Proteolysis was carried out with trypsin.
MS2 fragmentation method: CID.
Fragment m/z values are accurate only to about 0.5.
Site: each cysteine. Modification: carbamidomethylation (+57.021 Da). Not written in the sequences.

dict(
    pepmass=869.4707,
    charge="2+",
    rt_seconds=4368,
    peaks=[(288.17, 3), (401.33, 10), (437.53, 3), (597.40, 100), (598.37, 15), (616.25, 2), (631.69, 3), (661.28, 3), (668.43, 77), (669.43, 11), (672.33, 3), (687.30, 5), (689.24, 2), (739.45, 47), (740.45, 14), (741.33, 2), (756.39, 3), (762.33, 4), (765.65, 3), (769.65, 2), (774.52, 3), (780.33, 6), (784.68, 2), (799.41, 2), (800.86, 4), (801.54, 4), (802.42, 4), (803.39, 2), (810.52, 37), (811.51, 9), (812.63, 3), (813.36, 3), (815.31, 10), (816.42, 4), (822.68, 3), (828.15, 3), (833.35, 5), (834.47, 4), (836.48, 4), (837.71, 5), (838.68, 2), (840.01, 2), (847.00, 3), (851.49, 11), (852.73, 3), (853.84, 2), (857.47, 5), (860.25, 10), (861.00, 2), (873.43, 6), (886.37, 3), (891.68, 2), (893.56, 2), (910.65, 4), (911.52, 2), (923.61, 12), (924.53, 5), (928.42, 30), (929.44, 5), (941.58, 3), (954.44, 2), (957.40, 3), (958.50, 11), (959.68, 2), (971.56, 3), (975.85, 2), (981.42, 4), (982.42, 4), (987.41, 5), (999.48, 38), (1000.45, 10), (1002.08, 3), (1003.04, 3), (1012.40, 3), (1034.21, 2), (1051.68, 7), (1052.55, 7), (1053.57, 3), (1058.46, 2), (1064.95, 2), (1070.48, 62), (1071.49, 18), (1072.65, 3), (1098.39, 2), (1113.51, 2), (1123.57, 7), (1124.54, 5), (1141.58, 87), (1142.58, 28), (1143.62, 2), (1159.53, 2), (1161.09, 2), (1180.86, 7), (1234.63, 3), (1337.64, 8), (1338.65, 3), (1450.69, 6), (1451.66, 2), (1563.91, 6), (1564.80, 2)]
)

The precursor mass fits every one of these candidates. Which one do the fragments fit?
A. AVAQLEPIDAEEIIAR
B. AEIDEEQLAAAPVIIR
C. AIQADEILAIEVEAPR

The answer is B. b and y ions matched: 4 for A, 19 for B and 3 for C.

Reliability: 99%
Annotated peaks:
y2: 288.17
y3: 401.33
y5: 597.40
y5 isotope: 598.37
y6: 668.43
y6 isotope: 669.43
b6: 687.30
y7: 739.45
y7 isotope: 740.45
y8: 810.52
y8 isotope: 811.51
b7: 815.31
b7 isotope: 816.42
p-H2O++: 860.25
y9: 923.61
y9 isotope: 924.53
b8: 928.42
b8 isotope: 929.44
b9-H2O: 981.42
b9: 999.48
b9 isotope: 1000.45
y10: 1051.68
b10: 1070.48
b10 isotope: 1071.49
a11: 1113.51
b11-H2O: 1123.57
b11: 1141.58
b11 isotope: 1142.58
b13: 1337.64
b13 isotope: 1338.65
b14: 1450.69
b14 isotope: 1451.66
b15: 1563.91
b15 isotope: 1564.80